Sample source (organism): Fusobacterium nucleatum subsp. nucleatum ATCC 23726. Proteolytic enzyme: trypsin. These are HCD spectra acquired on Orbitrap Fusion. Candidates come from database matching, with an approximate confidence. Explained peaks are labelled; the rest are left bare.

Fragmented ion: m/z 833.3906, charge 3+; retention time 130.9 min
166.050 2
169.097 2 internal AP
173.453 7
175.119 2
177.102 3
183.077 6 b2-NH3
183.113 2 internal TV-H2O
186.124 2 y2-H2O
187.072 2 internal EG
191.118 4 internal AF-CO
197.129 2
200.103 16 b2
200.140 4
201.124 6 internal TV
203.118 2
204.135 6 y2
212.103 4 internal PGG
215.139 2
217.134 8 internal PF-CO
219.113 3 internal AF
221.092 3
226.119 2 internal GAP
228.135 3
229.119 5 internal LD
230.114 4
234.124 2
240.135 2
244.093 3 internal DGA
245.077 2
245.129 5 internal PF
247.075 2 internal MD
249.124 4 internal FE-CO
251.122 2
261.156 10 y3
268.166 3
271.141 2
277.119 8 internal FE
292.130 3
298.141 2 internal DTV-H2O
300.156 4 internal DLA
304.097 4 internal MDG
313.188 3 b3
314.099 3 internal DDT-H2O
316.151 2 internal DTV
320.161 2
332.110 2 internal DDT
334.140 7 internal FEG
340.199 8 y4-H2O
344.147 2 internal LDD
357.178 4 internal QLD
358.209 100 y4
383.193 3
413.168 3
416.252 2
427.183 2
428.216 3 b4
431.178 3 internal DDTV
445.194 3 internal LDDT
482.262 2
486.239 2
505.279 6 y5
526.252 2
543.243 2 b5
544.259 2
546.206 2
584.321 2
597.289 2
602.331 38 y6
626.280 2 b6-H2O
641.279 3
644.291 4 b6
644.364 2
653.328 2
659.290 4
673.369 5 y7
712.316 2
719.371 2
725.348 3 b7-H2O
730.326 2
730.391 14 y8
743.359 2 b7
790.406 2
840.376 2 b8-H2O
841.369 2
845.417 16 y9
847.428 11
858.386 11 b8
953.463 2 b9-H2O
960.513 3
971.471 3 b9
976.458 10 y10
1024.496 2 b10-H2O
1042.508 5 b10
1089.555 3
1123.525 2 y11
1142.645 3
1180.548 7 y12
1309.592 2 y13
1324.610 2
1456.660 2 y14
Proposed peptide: AQLDDTVDLAFEGFMDGAPFPGGK 99%
Calculated mass: 2497.1471 Da
Share of listed intensity explained: 76%
Measured neutral mass: 2497.150 Da
Stretches of unproven order: A1-Q2, G23-K24